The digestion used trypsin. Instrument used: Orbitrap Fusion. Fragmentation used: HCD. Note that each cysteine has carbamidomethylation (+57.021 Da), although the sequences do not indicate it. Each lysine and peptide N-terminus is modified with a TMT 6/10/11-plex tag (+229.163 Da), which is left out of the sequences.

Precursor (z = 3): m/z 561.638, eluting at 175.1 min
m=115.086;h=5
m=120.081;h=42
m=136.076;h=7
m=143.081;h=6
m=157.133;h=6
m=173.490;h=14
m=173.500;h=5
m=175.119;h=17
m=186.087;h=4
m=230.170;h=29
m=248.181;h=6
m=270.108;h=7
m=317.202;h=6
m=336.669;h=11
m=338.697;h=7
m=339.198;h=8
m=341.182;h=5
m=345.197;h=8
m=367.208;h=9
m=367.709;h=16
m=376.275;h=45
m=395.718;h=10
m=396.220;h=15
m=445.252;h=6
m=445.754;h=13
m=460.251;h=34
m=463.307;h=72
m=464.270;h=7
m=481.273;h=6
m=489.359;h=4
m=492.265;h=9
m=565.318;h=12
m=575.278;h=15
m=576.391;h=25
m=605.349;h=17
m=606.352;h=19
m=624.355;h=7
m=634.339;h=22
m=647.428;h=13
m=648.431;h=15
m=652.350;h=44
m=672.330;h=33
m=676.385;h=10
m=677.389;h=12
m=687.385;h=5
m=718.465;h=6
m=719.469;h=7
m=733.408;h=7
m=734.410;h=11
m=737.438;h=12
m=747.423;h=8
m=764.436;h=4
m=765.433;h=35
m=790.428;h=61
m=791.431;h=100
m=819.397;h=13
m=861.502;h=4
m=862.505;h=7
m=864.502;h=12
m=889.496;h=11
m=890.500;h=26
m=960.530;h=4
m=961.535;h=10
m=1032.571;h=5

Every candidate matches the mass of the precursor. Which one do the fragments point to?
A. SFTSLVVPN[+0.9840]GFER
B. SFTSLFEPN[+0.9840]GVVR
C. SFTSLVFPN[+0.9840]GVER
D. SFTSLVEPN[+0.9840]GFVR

C; SFTSLVFPN[+0.9840]GVER.

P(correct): 0.99
Peak annotations: 652.350 -> b4; 120.081 -> F immonium; 765.433 -> b5; 460.251 -> y4; 672.330 -> y6; 230.170 -> cleaved tag; 634.339 -> b4-H2O; 175.119 -> y1; 575.278 -> y5; 819.397 -> y7; 864.502 -> b6; 737.438 -> a5; 565.318 -> b3; 336.669 -> y6++; 747.423 -> b5-H2O; 464.270 -> b2; 624.355 -> a4; 270.108 -> internal-PN[+0.9840]G; 317.202 -> b1